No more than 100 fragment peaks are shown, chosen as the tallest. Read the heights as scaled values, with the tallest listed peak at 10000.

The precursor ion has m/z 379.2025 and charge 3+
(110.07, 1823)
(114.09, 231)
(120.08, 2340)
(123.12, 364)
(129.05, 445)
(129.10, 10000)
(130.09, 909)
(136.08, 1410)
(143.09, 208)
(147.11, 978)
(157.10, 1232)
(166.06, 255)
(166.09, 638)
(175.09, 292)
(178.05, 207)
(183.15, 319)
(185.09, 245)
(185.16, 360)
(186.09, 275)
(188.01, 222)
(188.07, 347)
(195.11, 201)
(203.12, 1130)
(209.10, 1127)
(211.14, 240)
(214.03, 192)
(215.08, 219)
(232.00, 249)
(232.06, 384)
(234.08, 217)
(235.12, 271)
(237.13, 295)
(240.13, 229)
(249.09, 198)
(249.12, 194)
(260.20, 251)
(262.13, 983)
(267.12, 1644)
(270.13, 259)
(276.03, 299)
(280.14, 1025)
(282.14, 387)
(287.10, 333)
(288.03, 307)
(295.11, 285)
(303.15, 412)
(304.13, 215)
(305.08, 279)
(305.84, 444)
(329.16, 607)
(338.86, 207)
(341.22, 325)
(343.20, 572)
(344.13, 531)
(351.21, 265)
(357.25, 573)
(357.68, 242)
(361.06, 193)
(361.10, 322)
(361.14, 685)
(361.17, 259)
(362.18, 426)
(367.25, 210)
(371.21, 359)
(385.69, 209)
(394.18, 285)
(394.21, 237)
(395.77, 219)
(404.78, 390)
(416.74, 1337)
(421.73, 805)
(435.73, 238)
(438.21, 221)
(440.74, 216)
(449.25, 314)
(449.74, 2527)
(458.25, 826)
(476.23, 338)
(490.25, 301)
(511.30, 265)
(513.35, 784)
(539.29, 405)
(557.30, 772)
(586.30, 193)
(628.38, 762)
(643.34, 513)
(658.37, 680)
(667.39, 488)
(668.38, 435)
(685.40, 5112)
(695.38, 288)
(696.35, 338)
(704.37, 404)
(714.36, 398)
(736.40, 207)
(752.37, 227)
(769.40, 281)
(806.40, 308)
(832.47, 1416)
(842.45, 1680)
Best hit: GVM(+15.99)FGDRPLK - 99%
PTMs: oxidation on M3
Monoisotopic mass: 1134.5856 Da
Precursor mass error: +0.1 ppm
Source protein: Splicing regulatory glutamine/lysine-rich protein 1 (SREK1, Q8WXA9)
Organism: Homo sapiens
Precursor neutral mass: 1134.586 Da
Order not shown by the fragments: G1-V2
Identified fragments: [(120.08, "imm. F"), (129.10, "a2"), (130.09, "y1-NH3"), (147.11, "y1"), (157.10, "b2"), (183.15, "internal PL-CO"), (211.14, "internal PL"), (240.13, "b3-CH4SO"), (260.20, "y2"), (267.12, "internal M(+15.99)F-CO"), (295.11, "internal M(+15.99)F"), (304.13, "b3"), (329.16, "internal GDR"), (343.20, "y6(2+)"), (357.25, "y3"), (367.25, "internal RPL"), (394.18, "internal VM(+15.99)F"), (416.74, "y7(2+)"), (458.25, "y8-CH4SO(2+)"), (476.23, "internal FGDR"), (490.25, "y8(2+)"), (513.35, "y4"), (628.38, "y5"), (667.39, "y6-H2O"), (668.38, "y6-NH3"), (685.40, "y6"), (832.47, "y7")]

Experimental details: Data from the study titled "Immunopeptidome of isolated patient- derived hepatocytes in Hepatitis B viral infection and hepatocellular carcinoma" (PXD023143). Sample from Homo sapiens. The sample: extract: HLA-I bound peptides (immunoprecipitation). Undigested sample; no protease applied. Instrument = Orbitrap Fusion Lumos; fragmentation = HCD.